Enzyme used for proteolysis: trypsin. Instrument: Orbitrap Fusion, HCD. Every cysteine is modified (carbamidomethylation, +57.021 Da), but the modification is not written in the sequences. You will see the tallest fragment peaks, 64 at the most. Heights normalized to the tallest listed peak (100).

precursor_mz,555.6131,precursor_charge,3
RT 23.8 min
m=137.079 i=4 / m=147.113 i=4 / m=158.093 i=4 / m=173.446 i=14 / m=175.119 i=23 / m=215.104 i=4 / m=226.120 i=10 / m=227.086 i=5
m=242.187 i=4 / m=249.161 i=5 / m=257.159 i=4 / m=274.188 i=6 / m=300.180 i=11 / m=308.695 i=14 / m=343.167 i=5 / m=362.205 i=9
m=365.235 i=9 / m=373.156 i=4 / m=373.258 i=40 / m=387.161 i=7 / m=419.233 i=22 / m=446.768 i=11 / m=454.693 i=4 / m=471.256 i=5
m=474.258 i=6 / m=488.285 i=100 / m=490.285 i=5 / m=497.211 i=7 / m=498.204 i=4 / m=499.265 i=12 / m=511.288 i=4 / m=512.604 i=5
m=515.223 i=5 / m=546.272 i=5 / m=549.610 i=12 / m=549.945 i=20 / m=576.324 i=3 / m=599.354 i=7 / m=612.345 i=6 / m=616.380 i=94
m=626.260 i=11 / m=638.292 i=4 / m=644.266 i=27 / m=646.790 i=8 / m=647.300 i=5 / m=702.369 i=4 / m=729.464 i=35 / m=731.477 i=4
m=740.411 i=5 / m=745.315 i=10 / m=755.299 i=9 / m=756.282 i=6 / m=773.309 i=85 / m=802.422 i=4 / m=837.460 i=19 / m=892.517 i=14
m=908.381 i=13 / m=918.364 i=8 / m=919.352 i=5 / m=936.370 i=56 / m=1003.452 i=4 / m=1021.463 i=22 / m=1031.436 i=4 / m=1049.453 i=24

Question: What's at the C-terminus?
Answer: Arginine, written R.

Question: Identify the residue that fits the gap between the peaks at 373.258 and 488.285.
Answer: Taking the difference yields 115.027, in agreement with aspartate (D), residue mass 115.027.

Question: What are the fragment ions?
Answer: 175.119: y1 | 274.188: y2 | 373.258: y3 | 488.285: y4 | 616.380: y5 | 308.695: y5 2+ | 729.464: y6 | 365.235: y6 2+ | 446.768: y7 2+ | 511.288: y8 2+ | 474.258: y11 3+ | 512.604: y12 3+ | 515.223: b4 | 644.266: b5 | 773.309: b6 | 387.161: b6 2+ | 936.370: b7 | 1049.453: b8 | 646.790: b10 2+ | 158.093: y1-NH3 | 257.159: y2-NH3 | 471.256: y4-NH3 | 599.354: y5-NH3 | 300.180: y5-NH3 2+ | 702.369: y11-NH3 2+ | 497.211: b4-H2O | 626.260: b5-H2O | 755.299: b6-H2O | 756.282: b6-NH3 | 918.364: b7-H2O | 919.352: b7-NH3 | 1031.436: b8-H2O | 745.315: a6 | 908.381: a7 | 1021.463: a8 | 549.610: parent-H2O 3+ | 549.945: parent-NH3 3+ | 215.104: internal DV | 242.187: internal LK

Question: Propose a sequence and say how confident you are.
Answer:
1) EDRNEEYLKDVVR 0.99